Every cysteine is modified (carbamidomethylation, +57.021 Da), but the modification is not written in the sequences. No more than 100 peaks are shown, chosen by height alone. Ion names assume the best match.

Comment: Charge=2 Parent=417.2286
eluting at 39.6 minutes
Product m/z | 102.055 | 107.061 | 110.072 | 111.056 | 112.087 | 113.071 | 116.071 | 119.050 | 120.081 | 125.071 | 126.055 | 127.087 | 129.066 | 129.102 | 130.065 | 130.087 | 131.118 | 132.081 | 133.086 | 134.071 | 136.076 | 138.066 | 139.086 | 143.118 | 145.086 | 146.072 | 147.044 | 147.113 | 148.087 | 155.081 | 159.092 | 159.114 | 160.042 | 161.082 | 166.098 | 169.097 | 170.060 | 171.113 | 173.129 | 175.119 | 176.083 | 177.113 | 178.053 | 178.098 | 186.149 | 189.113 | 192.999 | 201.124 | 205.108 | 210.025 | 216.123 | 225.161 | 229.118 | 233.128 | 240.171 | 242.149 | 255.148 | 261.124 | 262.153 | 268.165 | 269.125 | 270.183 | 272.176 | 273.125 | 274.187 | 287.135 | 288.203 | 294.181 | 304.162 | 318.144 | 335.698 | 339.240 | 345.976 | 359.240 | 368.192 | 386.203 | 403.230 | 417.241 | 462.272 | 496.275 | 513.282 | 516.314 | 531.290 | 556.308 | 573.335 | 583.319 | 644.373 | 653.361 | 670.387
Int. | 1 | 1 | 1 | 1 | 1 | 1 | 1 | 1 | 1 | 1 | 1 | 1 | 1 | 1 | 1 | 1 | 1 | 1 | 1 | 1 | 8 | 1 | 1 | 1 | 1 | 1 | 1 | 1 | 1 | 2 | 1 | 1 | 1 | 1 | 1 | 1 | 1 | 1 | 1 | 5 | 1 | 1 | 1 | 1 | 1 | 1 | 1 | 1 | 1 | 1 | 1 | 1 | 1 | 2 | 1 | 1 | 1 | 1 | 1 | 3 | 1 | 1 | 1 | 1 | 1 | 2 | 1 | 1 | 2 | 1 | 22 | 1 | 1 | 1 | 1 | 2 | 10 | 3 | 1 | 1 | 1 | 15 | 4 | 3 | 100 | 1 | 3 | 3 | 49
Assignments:
Imm-E 102.055
Imm-R-NH3 112.087
internal PG-CO 127.087
Imm-Y 136.076
internal GL-CO 143.118
internal PG 155.081
internal GL 171.113
y1 175.119
internal VE-CO 201.124
internal VE 229.118
a2 233.128
b2 261.124
internal PGL 268.165
internal GLV 270.183
y2-NH3 287.135
y2 304.162
b3 318.144
y6²⁺ 335.698
y3-NH3 386.203
y3 403.230
internal PGLVE 496.275
y4 516.314
y5-NH3 556.308
y5 573.335
y6-NH3 653.361
y6 670.387
Top hit: YPGLVER (0.99)
Formula: C38H60N10O11 | Calculated monoisotopic mass: 832.4443 Da | Bonds covered: 6 of 6 | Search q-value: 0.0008 | Species: Chlamydomonas reinhardtii | Precursor neutral mass: 832.443 Da | Order not shown by the fragments: none

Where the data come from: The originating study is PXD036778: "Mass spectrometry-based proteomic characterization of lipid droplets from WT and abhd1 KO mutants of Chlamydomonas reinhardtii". Origin (species): Chlamydomonas reinhardtii. Lipid droplets isolated by sucrose gradient flotation from French-press lysed N-starved cells, detergent and salt washed, trypsin digested, nanoLC-MS/MS on Q Exactive HF, label-free. The protease used was trypsin. Analysis was carried out on Q Exactive HF.